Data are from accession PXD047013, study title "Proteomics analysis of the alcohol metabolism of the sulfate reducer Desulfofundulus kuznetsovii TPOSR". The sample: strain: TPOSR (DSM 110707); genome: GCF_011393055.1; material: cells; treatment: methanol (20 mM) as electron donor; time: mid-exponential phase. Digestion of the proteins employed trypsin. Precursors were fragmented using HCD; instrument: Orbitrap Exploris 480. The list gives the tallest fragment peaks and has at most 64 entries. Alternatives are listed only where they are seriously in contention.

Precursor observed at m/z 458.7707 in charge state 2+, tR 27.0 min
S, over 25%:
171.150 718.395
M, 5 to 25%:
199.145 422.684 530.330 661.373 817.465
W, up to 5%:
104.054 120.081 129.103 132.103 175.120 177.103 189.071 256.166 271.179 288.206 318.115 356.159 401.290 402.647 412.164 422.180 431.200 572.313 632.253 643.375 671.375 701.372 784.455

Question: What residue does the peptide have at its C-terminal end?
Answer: Arginine (R).

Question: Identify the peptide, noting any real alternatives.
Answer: VVGMEILR, near certain, 99%

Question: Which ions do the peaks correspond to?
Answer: 175.120 -> y(1) | 288.206 -> y(2) | 401.290 -> y(3) | 530.330 -> y(4) | 661.373 -> y(5) | 718.395 -> y(6) | 817.465 -> y(7) | 199.145 -> b(2) | 256.166 -> b(3) | 271.179 -> y(2)-NH3 | 701.372 -> y(6)-NH3 | 171.150 -> a(2) | 189.071 -> internal GM | 318.115 -> internal GME | 431.200 -> internal GMEI | 104.054 -> immonium M

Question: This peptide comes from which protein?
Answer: Global transcriptional regulator CodY (codY, A0A6N7IMU7, Desulfofundulus thermobenzoicus), residues 151 to 158; the same sequence is also encoded elsewhere (other genes: 1).

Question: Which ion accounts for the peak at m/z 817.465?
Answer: m/z 817.465 is y(7): the last 7 residues (VGMEILR), charge 1+.

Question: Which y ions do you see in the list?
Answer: y1, y2, y3, y4, y5, y6 and y7.